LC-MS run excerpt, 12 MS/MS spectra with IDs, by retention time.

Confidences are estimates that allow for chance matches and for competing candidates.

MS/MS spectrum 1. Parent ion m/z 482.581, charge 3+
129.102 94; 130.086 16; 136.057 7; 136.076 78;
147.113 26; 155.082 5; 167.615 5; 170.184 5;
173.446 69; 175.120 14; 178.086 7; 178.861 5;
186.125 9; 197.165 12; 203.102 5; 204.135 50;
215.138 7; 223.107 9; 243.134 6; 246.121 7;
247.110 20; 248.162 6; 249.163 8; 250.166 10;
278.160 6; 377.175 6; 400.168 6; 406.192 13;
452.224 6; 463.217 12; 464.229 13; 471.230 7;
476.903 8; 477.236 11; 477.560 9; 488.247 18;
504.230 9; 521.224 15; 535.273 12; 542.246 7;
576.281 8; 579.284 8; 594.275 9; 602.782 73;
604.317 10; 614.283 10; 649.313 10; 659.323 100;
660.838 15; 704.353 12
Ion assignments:
175.12  y1
463.22  y3
476.90  p-NH3 3+
477.24  p-NH3 3+ M+1
488.25  y7 2+
594.28  y9-NH3 2+
602.78  y9 2+
659.32  y10 2+
704.35  y5
Peptide candidates:
#1 KLNDRDQLC[Carbamidomethyl]QR [0.99]
PTMs: carbamidomethylation on C9
Molecular formula: C57H100N22O20S
Calculated monoisotopic mass: 1444.7205 Da
Protein's organism: Fusobacterium nucleatum
Order taken from the database: N3-D4, R5-D6, Q7-L8, C9-Q10

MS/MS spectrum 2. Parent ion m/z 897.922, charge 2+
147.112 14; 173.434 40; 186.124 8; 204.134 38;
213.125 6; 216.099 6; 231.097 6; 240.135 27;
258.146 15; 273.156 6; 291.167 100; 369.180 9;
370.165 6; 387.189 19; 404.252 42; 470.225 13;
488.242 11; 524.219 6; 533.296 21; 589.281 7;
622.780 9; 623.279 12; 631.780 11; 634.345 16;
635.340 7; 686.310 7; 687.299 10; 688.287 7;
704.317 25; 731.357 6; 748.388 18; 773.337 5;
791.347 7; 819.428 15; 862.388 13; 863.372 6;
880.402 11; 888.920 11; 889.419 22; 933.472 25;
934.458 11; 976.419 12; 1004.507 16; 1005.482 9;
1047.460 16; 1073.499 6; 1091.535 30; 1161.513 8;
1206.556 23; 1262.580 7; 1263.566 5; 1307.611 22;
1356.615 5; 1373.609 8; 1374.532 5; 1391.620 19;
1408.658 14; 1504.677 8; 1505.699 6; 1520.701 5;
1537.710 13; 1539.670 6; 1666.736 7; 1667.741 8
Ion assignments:
147.11  y1
186.12  y2-H2O
204.13  y2
216.10  NT internal
231.10  ET internal
240.14  b2-H2O
258.15  b2
273.16  y3-H2O
291.17  y3
369.18  b3-H2O
370.17  b3-NH3
387.19  b3
404.25  y4
470.23  b4-H2O
488.24  b4
533.30  y5
589.28  b5
622.78  b12-H2O 2+
623.28  b12-H2O 2+ M+1
631.78  b12 2+
634.35  y6
686.31  b6-H2O
687.30  b13-H2O 2+
704.32  b6
731.36  y7-NH3
748.39  y7
773.34  b7-H2O
791.35  b7
819.43  y8
862.39  b8
888.92  p-H2O 2+
889.42  p-NH3 2+
933.47  y9
976.42  b9
1004.51  y10
1047.46  b10
1091.54  y11
1161.51  b11
1206.56  y12
1307.61  y13
1373.61  b13-H2O
1391.62  b13
1408.66  y14
1504.68  b14
1520.70  y15-NH3
1537.71  y15
1666.74  y16
1667.74  y16 M+1
Peptide candidates:
#1 KEETTDSANANTEISGK [0.99]
PTMs: none
Molecular formula: C71H119N21O33
Calculated monoisotopic mass: 1793.8279 Da
Protein's organism: Fusobacterium nucleatum
Order taken from the database: none

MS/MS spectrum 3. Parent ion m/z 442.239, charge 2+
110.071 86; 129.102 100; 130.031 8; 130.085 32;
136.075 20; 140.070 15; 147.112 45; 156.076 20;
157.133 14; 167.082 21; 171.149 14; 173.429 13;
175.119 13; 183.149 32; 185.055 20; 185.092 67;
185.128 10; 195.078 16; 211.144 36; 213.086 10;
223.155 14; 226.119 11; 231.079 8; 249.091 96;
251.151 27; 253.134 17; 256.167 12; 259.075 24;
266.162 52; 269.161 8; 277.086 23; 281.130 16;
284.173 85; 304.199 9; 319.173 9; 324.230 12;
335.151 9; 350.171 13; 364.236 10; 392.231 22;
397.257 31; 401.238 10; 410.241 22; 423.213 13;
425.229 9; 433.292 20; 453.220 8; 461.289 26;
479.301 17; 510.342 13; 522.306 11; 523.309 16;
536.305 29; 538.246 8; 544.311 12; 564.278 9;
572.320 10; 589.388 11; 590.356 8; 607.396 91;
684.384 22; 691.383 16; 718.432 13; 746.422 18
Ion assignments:
110.07  imm(H)
129.10  y1-H2O
130.09  y1-NH3
147.11  y1
213.09  b2-CH4SO
249.09  a2
259.08  b2-H2O
266.16  y2-H2O
277.09  b2
284.17  y2
304.20  y5 2+
324.23  PLL internal
364.24  LLH internal
397.26  y3
410.24  p-CH4SO 2+
461.29  PLLH internal
510.34  y4
536.31  b5-CH4SO
607.40  y5
718.43  y6-H2O
Peptide candidates:
#1 M[Oxidation]EPLLHK [0.99]
PTMs: oxidation on M1
Molecular formula: C39H66N10O11S
Calculated monoisotopic mass: 882.4633 Da
Protein's organism: Fusobacterium nucleatum
Order taken from the database: M1-E2

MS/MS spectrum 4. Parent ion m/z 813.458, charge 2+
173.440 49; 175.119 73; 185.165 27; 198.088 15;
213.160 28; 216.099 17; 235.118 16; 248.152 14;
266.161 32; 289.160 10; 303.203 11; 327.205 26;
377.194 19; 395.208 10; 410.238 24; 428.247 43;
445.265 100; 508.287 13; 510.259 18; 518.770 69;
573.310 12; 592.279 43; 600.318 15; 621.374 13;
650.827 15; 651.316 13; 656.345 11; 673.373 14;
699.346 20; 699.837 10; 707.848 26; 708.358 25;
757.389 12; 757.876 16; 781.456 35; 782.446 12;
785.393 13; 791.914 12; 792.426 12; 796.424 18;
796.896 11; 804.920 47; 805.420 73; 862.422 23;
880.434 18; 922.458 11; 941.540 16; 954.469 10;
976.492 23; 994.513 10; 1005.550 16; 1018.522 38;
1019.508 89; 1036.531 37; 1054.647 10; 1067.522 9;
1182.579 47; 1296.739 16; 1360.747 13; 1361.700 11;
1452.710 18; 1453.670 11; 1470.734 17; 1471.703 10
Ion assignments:
248.15  b2-H2O
266.16  b2
303.20  y3
377.19  b3-H2O
395.21  b3
508.29  b4
621.37  b5
781.46  p-CH4SO 2+
941.54  y9-CH4SO
1005.55  y9
1360.75  y12
Peptide candidates:
#1 HKELIKDLQAM[Oxidation]GVK [0.90]
PTMs: oxidation on M11
Molecular formula: C71H124N20O21S
Calculated monoisotopic mass: 1624.8971 Da
Protein's organism: Fusobacterium nucleatum
Order taken from the database: H1-K2, K6-M11, G12-K14
Further peaks fit a co-eluting peptide: LVNTYPHELDGGRR, charge 2, m/z 813.92; its peaks: y1 175.12, b2 213.16, b3 327.21, y4 445.27, y6 673.37, b8 954.47, y9 1036.53, b10 1182.58

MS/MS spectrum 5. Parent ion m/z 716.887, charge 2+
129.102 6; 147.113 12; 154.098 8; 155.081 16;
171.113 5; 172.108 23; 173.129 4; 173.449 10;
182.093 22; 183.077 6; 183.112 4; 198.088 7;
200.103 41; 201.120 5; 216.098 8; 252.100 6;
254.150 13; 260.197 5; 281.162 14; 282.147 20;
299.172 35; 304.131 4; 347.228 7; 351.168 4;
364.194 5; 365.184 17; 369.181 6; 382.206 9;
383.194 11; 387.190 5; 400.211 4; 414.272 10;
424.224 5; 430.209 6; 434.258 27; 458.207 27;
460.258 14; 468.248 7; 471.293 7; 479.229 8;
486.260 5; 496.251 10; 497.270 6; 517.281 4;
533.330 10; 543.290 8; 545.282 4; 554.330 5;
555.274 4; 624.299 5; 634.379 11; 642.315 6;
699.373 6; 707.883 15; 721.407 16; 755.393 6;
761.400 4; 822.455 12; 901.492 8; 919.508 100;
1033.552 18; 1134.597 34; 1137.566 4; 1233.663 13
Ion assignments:
129.10  y1-H2O
147.11  y1
171.11  AV internal
172.11  a2
182.09  b2-H2O
183.08  b2-NH3
198.09  TN-H2O internal
200.10  b2
216.10  TN internal
260.20  y2
281.16  b3-H2O
282.15  b3-NH3
299.17  b3
347.23  y3
382.21  b4-H2O
383.19  b4-NH3
387.19  PTST internal
434.26  y4
460.26  y9 2+
496.25  b5-H2O
517.28  y10 2+
533.33  y5
634.38  y6
707.88  p-H2O 2+
721.41  y7
822.46  y8
901.49  y9-H2O
919.51  y9
1033.55  y10
1134.60  y11
1233.66  y12
Peptide candidates:
#1 QAVTNPTSTVSSIK [0.99]
PTMs: none
Molecular formula: C60H105N17O23
Calculated monoisotopic mass: 1431.7569 Da
Protein's organism: Fusobacterium nucleatum
Order taken from the database: Q1-A2

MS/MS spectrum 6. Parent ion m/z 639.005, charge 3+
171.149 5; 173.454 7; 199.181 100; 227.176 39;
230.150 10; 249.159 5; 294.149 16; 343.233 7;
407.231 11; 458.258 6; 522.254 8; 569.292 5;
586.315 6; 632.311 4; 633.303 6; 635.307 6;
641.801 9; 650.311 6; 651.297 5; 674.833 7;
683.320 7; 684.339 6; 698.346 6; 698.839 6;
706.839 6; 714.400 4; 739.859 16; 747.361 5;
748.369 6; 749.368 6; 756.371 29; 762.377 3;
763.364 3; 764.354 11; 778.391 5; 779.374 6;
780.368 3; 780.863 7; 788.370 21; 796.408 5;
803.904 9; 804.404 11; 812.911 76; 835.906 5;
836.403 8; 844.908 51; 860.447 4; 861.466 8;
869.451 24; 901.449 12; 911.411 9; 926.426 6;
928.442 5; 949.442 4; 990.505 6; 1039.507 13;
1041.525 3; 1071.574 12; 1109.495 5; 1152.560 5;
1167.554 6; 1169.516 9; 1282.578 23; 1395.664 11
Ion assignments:
199.18  a2
227.18  b2
294.15  y2
343.23  y3-CH4SO
407.23  y3
458.26  y4-CH4SO
522.25  y4
569.29  b9 2+
586.32  y5-CH4SO
632.31  y5-H2O
650.31  y5
706.84  y11 2+
756.37  y12-CH4SO 2+
778.39  y6
779.37  y12-H2O 2+
788.37  y12 2+
812.91  y13-CH4SO 2+
835.91  y13-H2O 2+
836.40  y13-NH3 2+
844.91  y13 2+
861.47  b7
869.45  y14-CH4SO 2+
901.45  y14 2+
990.51  b8
1395.66  y11-NH3
Peptide candidates:
#1 IIIYSRDEFKQDLM[Oxidation]K [0.99]
PTMs: oxidation on M14
Molecular formula: C86H139N21O26S
Calculated monoisotopic mass: 1913.9921 Da
Protein's organism: Fusobacterium nucleatum
Order taken from the database: S5-D7, M14-K15

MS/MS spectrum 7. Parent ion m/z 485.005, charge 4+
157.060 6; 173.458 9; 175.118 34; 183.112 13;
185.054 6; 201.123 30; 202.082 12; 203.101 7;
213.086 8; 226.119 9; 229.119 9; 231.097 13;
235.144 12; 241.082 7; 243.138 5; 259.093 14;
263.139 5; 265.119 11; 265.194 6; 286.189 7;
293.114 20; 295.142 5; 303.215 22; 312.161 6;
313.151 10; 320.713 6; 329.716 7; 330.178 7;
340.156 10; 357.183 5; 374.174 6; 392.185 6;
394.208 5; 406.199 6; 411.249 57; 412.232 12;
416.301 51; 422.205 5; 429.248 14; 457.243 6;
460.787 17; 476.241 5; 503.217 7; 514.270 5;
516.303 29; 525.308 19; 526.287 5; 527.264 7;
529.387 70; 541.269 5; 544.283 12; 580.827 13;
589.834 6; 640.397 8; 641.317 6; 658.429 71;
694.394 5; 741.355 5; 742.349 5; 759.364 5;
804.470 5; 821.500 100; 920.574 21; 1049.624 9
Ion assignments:
175.12  y1
185.05  b2-NH3
201.12  EV-CO internal
202.08  b2
229.12  EV internal
231.10  TE internal
235.14  VY-CO internal
241.08  EE-H2O internal
259.09  EE internal
263.14  VY internal
265.12  YE-CO internal
265.19  y4 2+
286.19  y2-NH3
293.11  YE internal
303.22  y2
312.16  b3-H2O
313.15  b3-NH3
320.71  y5-H2O 2+
329.72  y5 2+
330.18  b3
374.17  EVY-H2O internal
392.19  EVY internal
406.20  YEI internal
411.25  y6 2+
416.30  y3
429.25  b4
457.24  NKVD internal
460.79  y7 2+
516.30  y8-H2O 2+
525.31  y8 2+
529.39  y4
544.28  b5
580.83  y9-H2O 2+
589.83  y9 2+
658.43  y5
741.36  b7-H2O
742.35  b7-NH3
759.36  b7
804.47  y6-NH3
821.50  y6
920.57  y7
1049.62  y8
Peptide candidates:
#1 SNKVDNTEEVYEILKR [0.99]
PTMs: none
Molecular formula: C83H137N23O30
Calculated monoisotopic mass: 1935.9902 Da
Protein's organism: Fusobacterium nucleatum
Order taken from the database: S1-N2, N6-T7

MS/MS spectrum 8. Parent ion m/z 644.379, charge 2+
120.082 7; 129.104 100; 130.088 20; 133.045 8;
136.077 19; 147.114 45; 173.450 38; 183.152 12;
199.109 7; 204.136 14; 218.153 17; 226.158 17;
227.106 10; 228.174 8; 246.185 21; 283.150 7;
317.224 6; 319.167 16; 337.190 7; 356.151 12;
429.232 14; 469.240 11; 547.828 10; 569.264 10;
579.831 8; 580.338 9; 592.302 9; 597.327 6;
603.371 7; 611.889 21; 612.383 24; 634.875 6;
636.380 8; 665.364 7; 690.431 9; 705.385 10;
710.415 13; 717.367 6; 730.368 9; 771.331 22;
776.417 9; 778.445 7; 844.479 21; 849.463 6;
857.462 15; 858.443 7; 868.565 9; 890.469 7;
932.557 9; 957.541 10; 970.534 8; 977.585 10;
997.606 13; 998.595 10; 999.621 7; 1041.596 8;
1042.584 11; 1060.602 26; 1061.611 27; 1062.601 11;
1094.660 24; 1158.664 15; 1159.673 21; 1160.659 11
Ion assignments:
129.10  y1-H2O
130.09  y1-NH3
147.11  y1
226.16  b2
228.17  y2-H2O
246.19  y2
317.22  y3
337.19  b3-H2O
356.15  PEE internal
429.23  b7 2+
579.83  y10 2+
580.34  y10 2+ M+1
597.33  b5
634.88  p-H2O 2+
690.43  y6
710.42  b6
857.46  b7
868.57  y8-CH4SO
932.56  y8
970.53  b8
977.59  b9-CH4SO
997.61  y9-CH4SO
1041.60  b9
1061.61  y9
1094.66  y10-CH4SO
1158.66  y10
1159.67  y10 M+1
Peptide candidates:
#1 KPEELLM[Oxidation]LAVK picked at isotope +1 [0.90]
PTMs: oxidation on M7
Molecular formula: C58H103N13O17S
Calculated monoisotopic mass: 1285.7316 Da
Order taken from the database: E4-L5

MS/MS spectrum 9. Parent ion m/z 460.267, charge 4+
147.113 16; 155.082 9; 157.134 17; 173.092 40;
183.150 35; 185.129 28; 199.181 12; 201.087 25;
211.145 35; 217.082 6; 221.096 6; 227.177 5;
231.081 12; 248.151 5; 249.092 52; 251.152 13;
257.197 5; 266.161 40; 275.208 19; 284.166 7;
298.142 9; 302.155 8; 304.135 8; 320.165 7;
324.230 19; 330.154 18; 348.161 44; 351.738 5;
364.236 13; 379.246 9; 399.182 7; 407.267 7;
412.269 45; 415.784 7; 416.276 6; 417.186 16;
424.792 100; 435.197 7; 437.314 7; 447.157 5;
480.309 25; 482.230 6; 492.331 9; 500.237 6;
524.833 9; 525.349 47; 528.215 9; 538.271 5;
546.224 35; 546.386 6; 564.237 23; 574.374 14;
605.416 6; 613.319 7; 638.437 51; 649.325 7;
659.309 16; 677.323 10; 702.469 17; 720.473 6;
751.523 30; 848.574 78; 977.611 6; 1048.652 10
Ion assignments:
147.11  y1
157.13  IA-CO internal
173.09  AE-CO internal
183.15  PL-CO internal
185.13  IA internal
199.18  II-CO internal
201.09  AE internal
211.15  PL internal
217.08  SE internal
221.10  a2
227.18  II internal
231.08  b2-H2O
249.09  b2
251.15  IH internal
257.20  y2-H2O
266.16  HK internal
275.21  y2
298.14  AEP internal
320.17  a3
324.23  PLI internal
330.15  b3-H2O
348.16  b3
364.24  IIH internal
379.25  IHK internal
412.27  y3
416.28  y7-NH3 2+
417.19  b4-H2O
424.79  y7 2+
435.20  b4
437.31  PLII internal
480.31  y8-H2O 2+
492.33  IIHK internal
500.24  b5-CH4SO
524.83  y9 2+
525.35  y4
546.22  b5-H2O
564.24  b5
574.37  PLIIH internal
613.32  b6-CH4SO
638.44  y5
649.33  a6
659.31  b6-H2O
677.32  b6
702.47  PLIIHK internal
751.52  y6
848.57  y7
977.61  y8
1048.65  y9
Peptide candidates:
#1 M[Oxidation]TVSEIIAEPLIIHKK [0.99]
PTMs: oxidation on M1
Molecular formula: C83H144N20O24S
Calculated monoisotopic mass: 1837.0383 Da
Protein's organism: Fusobacterium nucleatum
Order taken from the database: M1-T2

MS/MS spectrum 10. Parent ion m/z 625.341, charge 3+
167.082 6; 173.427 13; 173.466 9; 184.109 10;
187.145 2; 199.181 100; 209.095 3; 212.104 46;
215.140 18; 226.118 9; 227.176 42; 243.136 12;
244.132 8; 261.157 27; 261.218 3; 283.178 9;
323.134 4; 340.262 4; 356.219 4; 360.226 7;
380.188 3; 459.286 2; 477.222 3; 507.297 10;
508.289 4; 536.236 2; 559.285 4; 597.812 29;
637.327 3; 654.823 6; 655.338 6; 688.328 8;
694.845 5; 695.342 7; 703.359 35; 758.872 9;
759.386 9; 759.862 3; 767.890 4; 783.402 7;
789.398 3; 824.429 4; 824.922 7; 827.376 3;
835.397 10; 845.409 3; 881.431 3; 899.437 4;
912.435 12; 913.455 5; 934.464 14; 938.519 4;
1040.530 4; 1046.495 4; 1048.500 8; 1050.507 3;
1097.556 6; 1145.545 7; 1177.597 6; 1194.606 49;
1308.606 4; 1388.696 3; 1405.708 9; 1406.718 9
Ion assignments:
184.11  PN-CO internal
199.18  a2
212.10  PN internal
215.14  LE-CO internal
227.18  b2
243.14  LE internal
244.13  y2-NH3
261.16  y2
283.18  PGK internal
340.26  b3
356.22  ILE internal
360.23  y3
507.30  y4
559.29  PGKEF internal
597.81  y10 2+
654.82  y11 2+
688.33  PGKEFE internal
694.85  y12-NH3 2+
695.34  y12-NH3 2+ M+1
703.36  y12 2+
758.87  y13-H2O 2+
767.89  y13 2+
783.40  y6
824.43  y14 2+
912.44  y7
1040.53  y8
1097.56  y9
1177.60  y10-NH3
1194.61  y10
1388.70  y12-NH3
1405.71  y12
1406.72  y12 M+1
Peptide candidates:
#1 IILEPNPGKEFEFVNK [0.99]
PTMs: none
Molecular formula: C88H136N20O25
Calculated monoisotopic mass: 1872.9985 Da
Protein's organism: Fusobacterium nucleatum
Order taken from the database: F11-E12, N15-K16

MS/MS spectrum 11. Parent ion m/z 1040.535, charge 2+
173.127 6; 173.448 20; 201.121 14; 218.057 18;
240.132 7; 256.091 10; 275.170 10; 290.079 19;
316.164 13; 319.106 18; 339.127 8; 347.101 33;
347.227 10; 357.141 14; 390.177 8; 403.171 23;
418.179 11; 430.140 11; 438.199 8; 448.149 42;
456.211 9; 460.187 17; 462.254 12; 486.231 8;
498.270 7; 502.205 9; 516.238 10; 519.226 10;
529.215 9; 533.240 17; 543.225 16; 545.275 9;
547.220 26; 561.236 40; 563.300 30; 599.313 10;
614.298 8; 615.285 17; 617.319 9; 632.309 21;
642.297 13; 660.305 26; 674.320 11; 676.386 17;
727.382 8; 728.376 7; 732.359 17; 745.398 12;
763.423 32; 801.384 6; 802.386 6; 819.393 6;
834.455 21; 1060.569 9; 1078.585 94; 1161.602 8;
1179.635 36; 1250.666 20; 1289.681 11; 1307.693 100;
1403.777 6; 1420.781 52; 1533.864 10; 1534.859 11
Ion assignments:
173.13  a2
201.12  b2
240.13  b3-H2O
290.08  C[Carbamidomethyl]E internal
319.11  TGC[Carbamidomethyl] internal
347.10  GC[Carbamidomethyl]E internal
347.23  y3
418.18  b4
448.15  TGC[Carbamidomethyl]E internal
460.19  GC[Carbamidomethyl]EI internal
462.25  y4
519.23  a5
529.22  b5-H2O
547.22  b5
563.30  y5
617.32  y12-NH3 2+
632.31  a6
642.30  b6-H2O
660.31  b6
676.39  y6
745.40  y7-H2O
763.42  y7
834.46  y8
1060.57  y10-H2O
1078.59  y10
1161.60  y11-H2O
1179.64  y11
1250.67  y12
1289.68  y13-H2O
1307.69  y13
1420.78  y14
1533.86  y15
1534.86  y15 M+1
Peptide candidates:
#1 VTGC[Carbamidomethyl]EIIGATPFASLTDSLK [0.99]
PTMs: carbamidomethylation on C4
Molecular formula: C91H150N22O31S
Calculated monoisotopic mass: 2079.0558 Da
Protein's organism: Fusobacterium nucleatum
Order taken from the database: V1-T2, G3-C4, P11-F12, S18-K20

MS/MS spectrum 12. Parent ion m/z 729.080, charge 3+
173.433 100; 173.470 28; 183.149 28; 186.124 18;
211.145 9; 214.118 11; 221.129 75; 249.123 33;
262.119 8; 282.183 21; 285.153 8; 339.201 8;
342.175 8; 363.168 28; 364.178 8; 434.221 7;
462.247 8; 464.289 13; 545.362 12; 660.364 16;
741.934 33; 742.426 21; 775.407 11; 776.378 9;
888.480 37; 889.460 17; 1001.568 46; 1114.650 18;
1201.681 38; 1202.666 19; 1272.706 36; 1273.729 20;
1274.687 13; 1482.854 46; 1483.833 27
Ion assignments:
183.15  LP-CO internal
186.12  NV-CO internal
211.15  LP internal
214.12  NV internal
221.13  a2
249.12  b2
262.12  FN internal
282.18  PIA internal
339.20  AGLP internal
363.17  b3
660.36  y5
741.93  y13 2+
775.41  y6
888.48  y7
1001.57  y8
1114.65  y9
1201.68  y10
1272.71  y11
1482.85  y13
Peptide candidates:
#1 TFNVAGLPIASIIIDDEKLR [0.99]
PTMs: none
Molecular formula: C99H165N25O30
Calculated monoisotopic mass: 2184.2154 Da
Protein's organism: Fusobacterium nucleatum
Order taken from the database: T1-F2, V4-L7, P8-I9, D16-R20

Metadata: The sample comes from Fusobacterium nucleatum subsp. nucleatum ATCC 23726. Proteins alkylated, acetone precipitated and trypsin digested; peptides desalted and analysed by nano LC-MS/MS on an Orbitrap Fusion with PicoView ion source. Sample conditions: strain: ATCC 23726. Digested with trypsin. The spectra come from Orbitrap Fusion, and fragmentation was by HCD.